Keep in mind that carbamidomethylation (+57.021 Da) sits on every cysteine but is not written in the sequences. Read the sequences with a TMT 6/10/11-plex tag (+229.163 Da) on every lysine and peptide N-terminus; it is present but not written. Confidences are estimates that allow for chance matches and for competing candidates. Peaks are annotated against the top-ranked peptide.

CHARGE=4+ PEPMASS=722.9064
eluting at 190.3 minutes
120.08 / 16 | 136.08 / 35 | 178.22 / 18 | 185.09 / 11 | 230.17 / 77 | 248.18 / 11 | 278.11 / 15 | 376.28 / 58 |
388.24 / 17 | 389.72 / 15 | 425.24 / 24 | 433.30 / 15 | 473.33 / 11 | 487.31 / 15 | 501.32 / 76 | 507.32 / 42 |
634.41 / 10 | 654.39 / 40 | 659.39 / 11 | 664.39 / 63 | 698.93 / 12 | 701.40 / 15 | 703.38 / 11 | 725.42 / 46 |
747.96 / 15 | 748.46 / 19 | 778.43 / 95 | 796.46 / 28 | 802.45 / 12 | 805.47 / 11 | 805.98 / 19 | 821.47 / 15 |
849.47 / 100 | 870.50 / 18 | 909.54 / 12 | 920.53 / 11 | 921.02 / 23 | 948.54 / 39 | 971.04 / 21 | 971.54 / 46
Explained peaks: 120.08 [imm(F)]; 136.08 [imm(Y)]; 230.17 [tag ion]; 278.11 [int YN]; 376.28 [y1]; 388.24 [b2]; 473.33 [a3]; 487.31 [int EK]; 501.32 [b3]; 507.32 [y2]; 654.39 [y3]; 664.39 [b4]; 701.40 [int DVEK]; 725.42 [y4]; 747.96 [y9^2+]; 748.46 [y9^2+ isotope]; 778.43 [b5]; 796.46 [y5]; 805.47 [y10^2+]; 805.98 [y10^2+ isotope]; 821.47 [a6]; 849.47 [b6]; 909.54 [y6]; 920.53 [y12^2+]; 921.02 [y12^2+ isotope]; 948.54 [b7]; 971.04 [y13^2+]; 971.54 [y13^2+ isotope]
Suggested sequence: ASLYNAVTTEDVEKLAAFMK
Certainty: near certain, 99%
Modifications: only the fixed ones
Molecular formula: C122[13C]12H217N26[15N]3O38S
Calculated mass: 2887.5974 Da
Matched intensity: 85%
Backbone bonds with an ion: 15 of 19
Taxon: Mus musculus

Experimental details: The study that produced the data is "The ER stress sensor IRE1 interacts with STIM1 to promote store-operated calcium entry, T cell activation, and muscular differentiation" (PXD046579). The analysed material came from Mus musculus. Lysis, trypsin digestion, TMT labelling, pooling, Fe-NTA phosphopeptide enrichment; nanoLC C18 180 min gradient on Orbitrap Fusion Lumos, DDA with HCD MS2 in Orbitrap. The proteins underwent trypsin digestion. Acquisition details: instrument Orbitrap Fusion Lumos, fragmentation HCD.